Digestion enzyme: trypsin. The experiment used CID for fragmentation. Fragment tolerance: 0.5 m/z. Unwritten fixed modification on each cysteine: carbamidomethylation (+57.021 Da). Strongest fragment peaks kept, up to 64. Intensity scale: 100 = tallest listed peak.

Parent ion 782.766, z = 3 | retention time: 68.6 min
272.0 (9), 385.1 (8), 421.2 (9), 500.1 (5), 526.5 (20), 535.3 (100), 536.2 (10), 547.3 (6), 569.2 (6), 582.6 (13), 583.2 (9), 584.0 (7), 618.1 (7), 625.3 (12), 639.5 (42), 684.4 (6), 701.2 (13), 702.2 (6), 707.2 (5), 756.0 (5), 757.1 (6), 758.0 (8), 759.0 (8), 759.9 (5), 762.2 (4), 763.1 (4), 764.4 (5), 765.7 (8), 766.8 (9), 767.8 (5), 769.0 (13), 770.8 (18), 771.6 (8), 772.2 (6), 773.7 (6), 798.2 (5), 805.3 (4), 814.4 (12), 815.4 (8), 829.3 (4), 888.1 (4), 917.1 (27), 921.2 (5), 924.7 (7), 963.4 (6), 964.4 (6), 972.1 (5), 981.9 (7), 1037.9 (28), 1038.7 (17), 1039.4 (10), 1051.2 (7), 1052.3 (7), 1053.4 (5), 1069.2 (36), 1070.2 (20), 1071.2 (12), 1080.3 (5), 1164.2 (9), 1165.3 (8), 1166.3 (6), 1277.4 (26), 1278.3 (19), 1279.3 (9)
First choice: PIPIGPPPPPSGGLPGTLNSDLPR, probability 0.90
Modifications: none
Chemical formula: C107H172N28O31
Monoisotopic mass: 2345.2743 Da
Explained intensity: 53%
Backbone bonds with an ion: 8 of 23
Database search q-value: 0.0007
Observed mass: 2345.276 Da
Peak assignments:
* 272.0 = y2
* 385.1 = y3
* 421.2 = b4
* 500.1 = y4
* 535.3 = y10 2+
* 569.2 = y5-H2O
* 582.6 = b13 2+
* 639.5 = b14 2+
* 701.2 = y6
* 702.2 = y6 13C
* 758.0 = b17-H2O 2+
* 766.8 = b17 2+
* 814.4 = y7
* 815.4 = y7 13C
* 1037.9 = b22 2+
* 1052.3 = y10-NH3
* 1053.4 = y10-NH3 13C
* 1069.2 = y10
* 1070.2 = y10 13C
* 1277.4 = b14
* 1278.3 = b14 13C